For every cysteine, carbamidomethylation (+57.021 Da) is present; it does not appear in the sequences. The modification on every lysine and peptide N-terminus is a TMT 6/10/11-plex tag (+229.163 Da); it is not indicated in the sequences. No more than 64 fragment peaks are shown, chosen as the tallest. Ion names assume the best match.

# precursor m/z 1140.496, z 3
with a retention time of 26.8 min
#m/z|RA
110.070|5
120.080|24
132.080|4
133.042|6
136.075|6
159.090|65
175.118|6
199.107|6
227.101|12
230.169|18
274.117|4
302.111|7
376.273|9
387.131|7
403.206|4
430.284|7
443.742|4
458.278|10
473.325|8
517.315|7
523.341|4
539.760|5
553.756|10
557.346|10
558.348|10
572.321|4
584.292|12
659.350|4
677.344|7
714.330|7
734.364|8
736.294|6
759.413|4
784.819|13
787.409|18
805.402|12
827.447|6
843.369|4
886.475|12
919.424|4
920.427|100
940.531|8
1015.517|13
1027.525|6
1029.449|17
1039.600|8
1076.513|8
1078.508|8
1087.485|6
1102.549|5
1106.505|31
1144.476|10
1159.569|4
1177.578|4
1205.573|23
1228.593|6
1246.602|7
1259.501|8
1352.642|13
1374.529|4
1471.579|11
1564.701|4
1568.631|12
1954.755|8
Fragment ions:
920.427,b(7)
159.090,W immonium
1106.505,b(8)
120.080,F immonium
1205.573,b(9)
230.169,intact tag
1029.449,y(7)
784.819,y(12)++
1352.642,b(10)
805.402,b(6)
1568.631,y(12)
227.101,internal PE
1471.579,y(11)
1144.476,y(8)
1259.501,y(9)
734.364,b(5)
1954.755,y(15)
1078.508,a(8)
302.111,internal DW
677.344,b(4)
517.315,b(3)
714.330,y(5)
387.131,internal PEC
430.284,b(2)
133.042,C(cam) immonium
199.107,internal PE-CO
175.118,y(1)
736.294,y(11)++
110.070,H immonium
274.117,internal DW-CO
1177.578,a(9)
1374.529,y(10)
843.369,y(6)
Candidates: {"SLSCGADWVFIPECPPDDDWEEHLCR": 0.99}
Modified residues: only the fixed ones
Monoisotopic mass: 3418.4896 Da
Explained intensity: 69%
Backbone bonds with an ion: 19 of 25
Neutral mass: 3418.466 Da
Termini: one end was not made by the enzyme
Residues whose order the peaks leave open: S1-L2, P12-C14, E22-C25

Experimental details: Enzymatic digestion was performed using trypsin. Fragmentation used: HCD.